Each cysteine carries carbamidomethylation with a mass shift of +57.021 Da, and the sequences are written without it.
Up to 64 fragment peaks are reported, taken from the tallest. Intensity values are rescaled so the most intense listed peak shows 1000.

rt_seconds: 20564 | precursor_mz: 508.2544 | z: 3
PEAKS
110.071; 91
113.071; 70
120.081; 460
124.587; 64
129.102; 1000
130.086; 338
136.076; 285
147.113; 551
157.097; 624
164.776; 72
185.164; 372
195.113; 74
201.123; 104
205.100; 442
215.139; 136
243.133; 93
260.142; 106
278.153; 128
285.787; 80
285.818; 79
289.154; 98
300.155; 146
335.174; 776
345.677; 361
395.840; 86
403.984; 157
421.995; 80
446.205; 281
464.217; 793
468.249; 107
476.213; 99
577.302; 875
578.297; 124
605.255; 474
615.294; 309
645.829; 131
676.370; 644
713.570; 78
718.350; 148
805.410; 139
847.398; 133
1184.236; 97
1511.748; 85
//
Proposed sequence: TMKDELEVIEGMK
ID confidence: very high, 99%
Also possible: -
Modifications: none
Mass error: -0.3 ppm
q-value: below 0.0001
Neutral mass: 1521.741 Da
Order not shown by the fragments: T1-M2, K3-D4
Matched peaks: y1-H2O at 129.10, y1-NH3 at 130.09, y1 at 147.11, a2 at 205.10, int. EL-CO at 215.14, int. EL at 243.13, y2-H2O at 260.14, y2 at 278.15, y5++ at 289.15, int. IEG at 300.16, y3 at 335.17, y4-H2O at 446.21, y4 at 464.22, b4 at 476.21, y5 at 577.30, b5 at 605.26, y11++ at 645.83, y6 at 676.37, b6 at 718.35, y7 at 805.41, b7 at 847.40

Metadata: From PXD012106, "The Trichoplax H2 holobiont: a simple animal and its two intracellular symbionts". Taxonomy: Trichoplax sp. H2. The sample: material: whole animals. The peptides result from digestion with trypsin. The mass spectrometer used was Q Exactive, with HCD as the fragmentation method.